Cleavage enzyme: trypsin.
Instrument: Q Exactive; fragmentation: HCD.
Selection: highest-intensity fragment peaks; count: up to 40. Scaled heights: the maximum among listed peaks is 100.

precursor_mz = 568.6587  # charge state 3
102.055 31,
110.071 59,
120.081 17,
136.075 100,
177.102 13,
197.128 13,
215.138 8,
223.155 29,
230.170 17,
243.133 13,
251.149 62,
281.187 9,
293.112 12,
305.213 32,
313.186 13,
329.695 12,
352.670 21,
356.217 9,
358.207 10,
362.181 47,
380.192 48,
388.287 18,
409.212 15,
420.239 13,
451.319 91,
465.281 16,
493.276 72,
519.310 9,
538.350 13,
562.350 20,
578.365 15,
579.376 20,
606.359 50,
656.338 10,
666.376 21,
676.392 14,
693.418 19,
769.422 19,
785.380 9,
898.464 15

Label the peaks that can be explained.
451.319 → y1+ +K[TMTpro]
579.376 → y2+ +Q
693.418 → y3+ +N
251.149 → b2+ +HL
380.192 → b3+ +E
493.276 → b4+ +I
606.359 → b5+ +I
769.422 → b6+ +Y
898.464 → b7+ +E
562.350 → y2-NH3+
676.392 → y3-NH3+
362.181 → b3-H2O+
223.155 → a2+
465.281 → a4+
578.365 → a5+
215.138 → LE-CO internal
243.133 → LE internal
293.112 → YE internal
356.217 → LEI internal
102.055 → imm. E
110.071 → imm. H
136.075 → imm. Y
305.213 → whole tag

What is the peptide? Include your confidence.
HLEIIYEINQK[TMTpro]
Confidence: very high

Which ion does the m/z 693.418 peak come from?
Assignment for m/z 693.418: y3+, i.e. the last 3 residues (NQK), charge 1+.

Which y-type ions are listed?
y1, y2 and y3.

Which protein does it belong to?
Glycogen phosphorylase, liver form (PYGL, P06737), residues 400 to 410.

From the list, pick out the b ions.
b2, b3, b4, b5, b6 and b7.